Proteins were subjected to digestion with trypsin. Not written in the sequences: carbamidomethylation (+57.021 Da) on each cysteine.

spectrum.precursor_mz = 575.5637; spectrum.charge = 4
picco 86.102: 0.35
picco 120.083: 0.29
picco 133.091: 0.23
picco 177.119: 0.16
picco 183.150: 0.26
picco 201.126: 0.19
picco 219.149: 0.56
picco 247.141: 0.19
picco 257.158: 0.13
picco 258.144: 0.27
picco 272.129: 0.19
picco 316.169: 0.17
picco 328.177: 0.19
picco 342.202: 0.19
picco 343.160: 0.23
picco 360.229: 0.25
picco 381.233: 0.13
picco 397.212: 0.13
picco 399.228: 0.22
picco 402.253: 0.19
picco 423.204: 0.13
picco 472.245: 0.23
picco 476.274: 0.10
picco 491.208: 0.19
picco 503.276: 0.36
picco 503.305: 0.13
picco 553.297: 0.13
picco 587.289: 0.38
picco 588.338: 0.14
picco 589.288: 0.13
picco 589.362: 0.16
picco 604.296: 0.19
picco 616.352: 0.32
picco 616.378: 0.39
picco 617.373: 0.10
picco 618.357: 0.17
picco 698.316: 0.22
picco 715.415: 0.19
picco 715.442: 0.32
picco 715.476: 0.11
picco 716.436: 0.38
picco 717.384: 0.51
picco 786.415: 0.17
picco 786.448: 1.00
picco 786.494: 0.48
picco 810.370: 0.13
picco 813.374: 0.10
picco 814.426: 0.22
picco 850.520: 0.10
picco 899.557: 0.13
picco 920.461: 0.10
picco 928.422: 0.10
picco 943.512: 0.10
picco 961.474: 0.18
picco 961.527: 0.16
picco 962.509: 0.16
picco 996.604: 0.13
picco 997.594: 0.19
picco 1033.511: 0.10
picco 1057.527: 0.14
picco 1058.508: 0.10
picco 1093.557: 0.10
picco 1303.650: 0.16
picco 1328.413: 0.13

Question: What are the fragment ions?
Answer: {"503.276": "y4+", "616.378": "y5+ +I", "715.442": "y6+ +V", "899.557": "y8+ +IA", "996.604": "y9+ +P", "247.141": "b2+ +FV", "360.229": "b3+ +L", "588.338": "b5+ +LD", "717.384": "b6+ +E", "814.426": "b7+ +P", "1303.650": "b12+", "257.158": "y2-H2O+", "258.144": "y2-NH3+", "961.527": "y18-H2O++", "219.149": "a2+", "342.202": "internal LLD", "343.160": "internal AGVD", "120.083": "immonium F"}

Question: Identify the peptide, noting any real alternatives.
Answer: FVLLDEPFAGVDPIAVIDIQK (99%)